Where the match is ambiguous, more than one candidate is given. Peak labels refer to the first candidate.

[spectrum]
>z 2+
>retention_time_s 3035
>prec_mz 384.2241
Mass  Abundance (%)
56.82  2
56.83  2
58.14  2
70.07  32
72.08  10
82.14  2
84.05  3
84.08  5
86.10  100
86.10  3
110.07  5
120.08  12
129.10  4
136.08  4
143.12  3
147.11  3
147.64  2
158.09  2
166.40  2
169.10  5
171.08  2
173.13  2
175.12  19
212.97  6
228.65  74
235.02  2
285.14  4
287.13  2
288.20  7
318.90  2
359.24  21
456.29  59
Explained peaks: immonium L/I (86.10), y4^2+ (228.65), y4 (456.29), immonium P (70.07), y3 (359.24), y1 (175.12), y2 (288.20), int PA (169.10), a1 (84.05), y1-17 (158.09), a2 (171.08)
Matches: {"[-17.0265]-QSLPAIR": "90%"}
Modified residues: cyclisation to pyroglutamate on the N-terminus
Precursor mass error: -0.1 ppm
From protein: Formimidoyltransferase-cyclodeaminase (FTCD, A0A3Q1MBB6)
Neutral mass: 766.434 Da

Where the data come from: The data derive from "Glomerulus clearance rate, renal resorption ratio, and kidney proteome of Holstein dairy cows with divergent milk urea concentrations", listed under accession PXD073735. The sample material stems from Bos taurus. The peptides come from proteins digested with trypsin. Instrument of acquisition: Q Exactive HF.